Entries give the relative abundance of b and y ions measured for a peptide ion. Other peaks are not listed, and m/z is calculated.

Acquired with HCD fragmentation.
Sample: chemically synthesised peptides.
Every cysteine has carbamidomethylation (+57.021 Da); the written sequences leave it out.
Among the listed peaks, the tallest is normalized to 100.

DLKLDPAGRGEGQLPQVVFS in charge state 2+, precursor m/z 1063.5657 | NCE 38
229.118 | 12 = b2
253.118 | 30 = y2
357.213 | 44 = b3
470.297 | 62 = b4
585.324 | 65 = b5
669.344 | 20 = b13++
676.366 | 6 = y6
682.377 | 6 = b6
725.886 | 30 = b14++
774.412 | 13 = b15++
838.442 | 100 = b16++
887.976 | 7 = b17++
966.537 | 7 = b9
1152.601 | 6 = b11
1209.622 | 7 = b12
1337.681 | 16 = b13
1450.765 | 19 = b14
1541.807 | 11 = y15

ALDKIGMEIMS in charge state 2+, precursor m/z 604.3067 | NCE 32
106.050 | 10 = y1
185.128 | 15 = b2
237.090 | 42 = y2
428.250 | 8 = b4
429.723 | 12 = b8++
541.334 | 23 = b5
598.356 | 9 = b6
729.396 | 15 = b7
858.439 | 100 = b8
971.523 | 69 = b9
1023.485 | 11 = y9

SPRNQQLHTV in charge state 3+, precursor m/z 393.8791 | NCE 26
110.071 | 44 = Imm-H
118.086 | 14 = y1
171.100 | 4 = b3++
185.092 | 7 = b2
219.134 | 46 = y2
228.122 | 19 = b4++
292.151 | 48 = b5++
341.193 | 11 = b3
356.193 | 52 = y3
363.201 | 5 = y6++
412.722 | 5 = b7++
455.236 | 46 = b4
469.277 | 48 = y4
481.252 | 33 = b8++
498.273 | 37 = y8++
531.776 | 13 = b9++
546.799 | 100 = y9++
583.295 | 40 = b5
597.336 | 23 = y5
711.353 | 11 = b6
824.437 | 26 = b7

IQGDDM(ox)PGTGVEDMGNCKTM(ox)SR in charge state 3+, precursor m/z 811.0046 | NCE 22
242.150 | 46 = b2
299.171 | 5 = b3
414.198 | 5 = b4
485.216 | 2 = y8++
510.234 | 2 = y4
529.225 | 7 = b5
550.736 | 8 = y9++
608.249 | 2 = y10++
672.771 | 3 = y11++
676.261 | 10 = b6
750.816 | 9 = y13++
773.313 | 30 = b7
801.339 | 3 = y14++
829.850 | 4 = y15++
830.335 | 3 = b8
878.377 | 57 = y16++
951.894 | 15 = y17++
1009.408 | 8 = y18++
1066.921 | 5 = y19++
1095.432 | 100 = y20++
1331.542 | 3 = b13

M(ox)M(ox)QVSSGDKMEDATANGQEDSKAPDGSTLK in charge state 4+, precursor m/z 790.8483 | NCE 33
147.113 | 36 = y1
260.197 | 15 = y2
295.078 | 53 = b2
359.193 | 8 = y7++
423.137 | 27 = b3
502.275 | 19 = y10++
505.298 | 31 = y5
522.205 | 33 = b4
559.788 | 9 = y11++
620.325 | 9 = y6
624.309 | 16 = y12++
716.849 | 26 = y14++
717.378 | 100 = y7
773.871 | 16 = y15++
788.415 | 52 = y8
809.389 | 14 = y16++
851.385 | 13 = y25+++
859.913 | 16 = y17++
880.396 | 34 = y26+++
895.432 | 23 = y18++
913.419 | 30 = y27+++
1017.467 | 15 = y20++
1118.569 | 13 = y11
1247.611 | 19 = y12

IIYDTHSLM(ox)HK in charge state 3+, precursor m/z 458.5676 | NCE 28
147.113 | 8 = y1
227.175 | 11 = b2
284.172 | 7 = y2
384.695 | 9 = y6++
431.207 | 3 = y3
435.219 | 26 = y7++
492.732 | 16 = y8++
544.291 | 5 = y4
574.264 | 100 = y9++
630.806 | 35 = y10++
631.323 | 39 = y5
768.382 | 8 = y6
830.404 | 1 = b7
869.430 | 5 = y7
984.457 | 6 = y8
1147.520 | 1 = y9